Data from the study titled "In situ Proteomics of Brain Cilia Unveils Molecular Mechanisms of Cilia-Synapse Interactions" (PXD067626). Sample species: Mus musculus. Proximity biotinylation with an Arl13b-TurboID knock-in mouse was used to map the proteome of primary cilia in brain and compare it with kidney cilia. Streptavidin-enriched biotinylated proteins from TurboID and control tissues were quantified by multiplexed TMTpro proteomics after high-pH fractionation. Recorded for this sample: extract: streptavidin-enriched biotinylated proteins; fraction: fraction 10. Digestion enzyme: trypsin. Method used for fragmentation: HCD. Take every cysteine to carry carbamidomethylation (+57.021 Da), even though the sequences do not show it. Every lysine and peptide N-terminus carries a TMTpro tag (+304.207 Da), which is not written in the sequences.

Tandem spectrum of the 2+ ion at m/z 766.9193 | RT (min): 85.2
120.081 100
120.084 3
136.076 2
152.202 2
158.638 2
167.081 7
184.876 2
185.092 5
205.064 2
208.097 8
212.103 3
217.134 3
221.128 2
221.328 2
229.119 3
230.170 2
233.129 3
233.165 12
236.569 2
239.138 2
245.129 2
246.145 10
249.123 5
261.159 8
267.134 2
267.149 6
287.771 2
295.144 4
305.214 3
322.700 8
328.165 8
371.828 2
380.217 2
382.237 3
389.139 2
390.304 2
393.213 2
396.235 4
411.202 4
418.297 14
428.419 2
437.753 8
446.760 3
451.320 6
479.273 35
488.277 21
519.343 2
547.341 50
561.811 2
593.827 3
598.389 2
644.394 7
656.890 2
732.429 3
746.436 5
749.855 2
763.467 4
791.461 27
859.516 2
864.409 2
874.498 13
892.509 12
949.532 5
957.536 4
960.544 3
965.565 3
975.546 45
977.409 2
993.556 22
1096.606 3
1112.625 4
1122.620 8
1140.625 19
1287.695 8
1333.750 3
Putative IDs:
1. IEPFTTFFLN | 0.99
Matched intensity: 67%
Bonds covered: 8 of 9
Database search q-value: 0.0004
Protein match: Neurobeachin (Nbea, Q9EPN1)
Protein positions: 2382-2391
Termini: one end was not made by the enzyme
Interpreted peaks:
- 120.081: immonium F
- 217.134: int PF-28
- 221.128: int FT-28
- 229.119: y2-17
- 233.165: int FL-28
- 245.129: int PF
- 246.145: y2
- 249.123: int FT
- 261.159: int FL
- 267.149: int FF-28
- 295.144: int FF
- 305.214: intact tag
- 390.304: a1
- 393.213: y3
- 418.297: b1
- 519.343: a2
- 547.341: b2
- 644.394: b3
- 763.467: a4
- 791.461: b4
- 874.498: b5-18
- 892.509: b5
- 965.565: a6
- 975.546: b6-18
- 993.556: b6
- 1112.625: a7
- 1122.620: b7-18
- 1140.625: b7
- 1287.695: b8